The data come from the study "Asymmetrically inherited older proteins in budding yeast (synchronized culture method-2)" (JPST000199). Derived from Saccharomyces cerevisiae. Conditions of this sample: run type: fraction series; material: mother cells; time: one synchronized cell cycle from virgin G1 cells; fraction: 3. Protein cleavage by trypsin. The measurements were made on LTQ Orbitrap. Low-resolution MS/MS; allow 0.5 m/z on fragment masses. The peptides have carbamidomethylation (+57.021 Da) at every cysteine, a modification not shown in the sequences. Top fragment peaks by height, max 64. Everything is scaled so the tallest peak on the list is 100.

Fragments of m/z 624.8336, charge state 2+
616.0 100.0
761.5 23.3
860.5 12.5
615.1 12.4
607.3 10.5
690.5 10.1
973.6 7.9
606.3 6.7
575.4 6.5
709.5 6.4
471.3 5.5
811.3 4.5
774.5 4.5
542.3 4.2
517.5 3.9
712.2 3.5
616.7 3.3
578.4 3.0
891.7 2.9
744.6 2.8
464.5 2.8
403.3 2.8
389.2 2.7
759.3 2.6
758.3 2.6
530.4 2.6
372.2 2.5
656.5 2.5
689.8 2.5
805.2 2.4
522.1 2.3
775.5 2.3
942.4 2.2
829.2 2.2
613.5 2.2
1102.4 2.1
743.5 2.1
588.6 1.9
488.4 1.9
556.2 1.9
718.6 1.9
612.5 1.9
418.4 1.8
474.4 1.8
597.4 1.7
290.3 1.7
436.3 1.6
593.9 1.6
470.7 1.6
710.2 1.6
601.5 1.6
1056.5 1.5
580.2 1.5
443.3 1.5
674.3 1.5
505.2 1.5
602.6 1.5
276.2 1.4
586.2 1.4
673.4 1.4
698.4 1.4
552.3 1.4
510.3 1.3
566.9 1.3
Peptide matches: {"QFIVADTAIDR": "99%"}
Mods: none; Chemical formula: C55H89N15O18; Precursor error: +1.3 ppm; Matched intensity: 57%; Cleavages seen: 7 of 10; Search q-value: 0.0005; Neutral mass: 1247.653 Da; Order not fixed by the main ion series: Q1-F2, I9-R11
Annotated peaks:
616.0 100.0 precursor-18(2+)
761.5 23.3 y7
860.5 12.5 y8
615.1 12.4 ?
607.3 10.5 ?
690.5 10.1 y6
973.6 7.9 y9
606.3 6.7 ?
575.4 6.5 y5
709.5 6.4 ?
471.3 5.5 b4-17
811.3 4.5 ?
774.5 4.5 ?
542.3 4.2 b5-17
517.5 3.9 ?
712.2 3.5 ?
616.7 3.3 ?
578.4 3.0 ?
891.7 2.9 ?
744.6 2.8 ?
464.5 2.8 ?
403.3 2.8 y3
389.2 2.7 b3
759.3 2.6 ?
758.3 2.6 ?
530.4 2.6 ?
372.2 2.5 b3-17
656.5 2.5 ?
689.8 2.5 ?
805.2 2.4 ?
522.1 2.3 ?
775.5 2.3 b7
942.4 2.2 ?
829.2 2.2 ?
613.5 2.2 ?
1102.4 2.1 ?
743.5 2.1 y7-18
588.6 1.9 ?
488.4 1.9 ?
556.2 1.9 ?
718.6 1.9 ?
612.5 1.9 ?
418.4 1.8 ?
474.4 1.8 ?
597.4 1.7 ?
290.3 1.7 ?
436.3 1.6 ?
593.9 1.6 ?
470.7 1.6 ?
710.2 1.6 ?
601.5 1.6 ?
1056.5 1.5 ?
580.2 1.5 ?
443.3 1.5 ?
674.3 1.5 ?
505.2 1.5 ?
602.6 1.5 ?
276.2 1.4 ?
586.2 1.4 ?
673.4 1.4 ?
698.4 1.4 ?
552.3 1.4 ?
510.3 1.3 ?
566.9 1.3 ?